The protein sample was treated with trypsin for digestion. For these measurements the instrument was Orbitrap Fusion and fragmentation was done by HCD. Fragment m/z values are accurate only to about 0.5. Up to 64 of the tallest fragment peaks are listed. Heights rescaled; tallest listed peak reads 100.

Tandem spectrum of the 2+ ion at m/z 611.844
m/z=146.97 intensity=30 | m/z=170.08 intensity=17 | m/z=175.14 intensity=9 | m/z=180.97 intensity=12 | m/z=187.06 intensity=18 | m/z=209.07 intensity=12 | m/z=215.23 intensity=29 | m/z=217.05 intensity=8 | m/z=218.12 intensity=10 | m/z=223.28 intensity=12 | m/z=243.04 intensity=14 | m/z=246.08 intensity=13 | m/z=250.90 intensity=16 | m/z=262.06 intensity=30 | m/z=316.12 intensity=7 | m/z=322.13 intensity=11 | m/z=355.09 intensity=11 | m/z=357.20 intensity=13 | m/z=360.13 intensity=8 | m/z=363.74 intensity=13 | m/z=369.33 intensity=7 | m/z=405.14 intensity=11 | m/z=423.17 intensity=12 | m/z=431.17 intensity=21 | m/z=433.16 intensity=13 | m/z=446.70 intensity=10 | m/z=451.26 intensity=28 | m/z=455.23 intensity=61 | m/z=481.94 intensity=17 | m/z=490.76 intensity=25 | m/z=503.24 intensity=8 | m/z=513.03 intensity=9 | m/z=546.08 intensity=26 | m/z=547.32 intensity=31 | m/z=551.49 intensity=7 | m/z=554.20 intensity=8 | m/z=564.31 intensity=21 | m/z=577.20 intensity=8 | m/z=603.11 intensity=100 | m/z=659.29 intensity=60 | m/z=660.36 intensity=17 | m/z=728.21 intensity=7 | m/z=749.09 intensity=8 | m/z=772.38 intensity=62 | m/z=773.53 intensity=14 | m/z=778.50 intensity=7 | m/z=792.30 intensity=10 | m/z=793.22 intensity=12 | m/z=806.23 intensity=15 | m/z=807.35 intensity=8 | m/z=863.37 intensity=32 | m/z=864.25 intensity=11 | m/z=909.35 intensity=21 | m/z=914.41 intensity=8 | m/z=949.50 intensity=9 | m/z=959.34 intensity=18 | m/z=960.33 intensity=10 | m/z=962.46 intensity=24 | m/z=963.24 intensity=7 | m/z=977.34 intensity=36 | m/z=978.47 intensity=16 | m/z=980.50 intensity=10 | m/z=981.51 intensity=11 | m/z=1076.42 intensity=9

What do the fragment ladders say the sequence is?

Given a precursor m/z of 611.844 and a charge of 2+, the neutral mass equals 1221.673 Da.

y series, read from the C-terminus, beginning at water plus a proton (19.018):
y1 146.97: +127.95 = K/Q
y2 246.08: +99.11 = V
y3 360.13: +114.05 = N
y4 431.17: +71.04 = A
y6 659.29: +228.12 = a mass that would fit D + L/I, or E + V, or M + P, or N + N
y7 772.38: +113.09 = L/I
y8 909.35: +136.97 = H
y9 980.50: +71.15 = A
Beyond the last y ion, up to the whole peptide (MH+): 242.18 = a mass that would fit E + L/I, or K/Q + N

b series from the N-terminal end, starting value H+ (1.007):
b2 243.04: +242.03 = a mass that would fit E + L/I, or K/Q + N
b4 451.26: +208.22 = a mass that would fit A + H
b5 564.31: +113.05 = L/I
b7 792.30: +227.99 = a mass that would fit D + L/I, or E + V, or M + P, or N + N
b8 863.37: +71.07 = A
b9 977.34: +113.97 = N
b10 1076.42: +99.08 = V
MH+ minus water minus the last b ion: 128.25 = K/Q

What the steps support is [242.03]AHL[227.99]ANV(K/Q); they leave the rest open. Read L as L or I.

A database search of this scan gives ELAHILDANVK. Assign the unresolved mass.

242.03 = EL (calculated 242.127)
227.99 = LD (calculated 228.111)
Whole peptide: calculated 1221.672 Da, measured 1221.673.

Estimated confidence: very high, 99%
What each peak is:
146.97  y1
246.08  y2
360.13  y3
431.17  y4
659.29  y6
772.38  y7
909.35  y8
455.23  y8^2+
980.50  y9
490.76  y9^2+
547.32  y10^2+
243.04  b2
451.26  b4
564.31  b5
792.30  b7
863.37  b8
977.34  b9
1076.42  b10
962.46  y9-H2O
433.16  b4-H2O
959.34  b9-H2O
215.23  a2
423.17  a4
546.08  y5 or b5-H2O
603.11  precursor-H2O^2+
660.36  y6 13C
773.53  y7 13C
864.25  b8 13C
960.33  b9-H2O 13C
978.47  b9 13C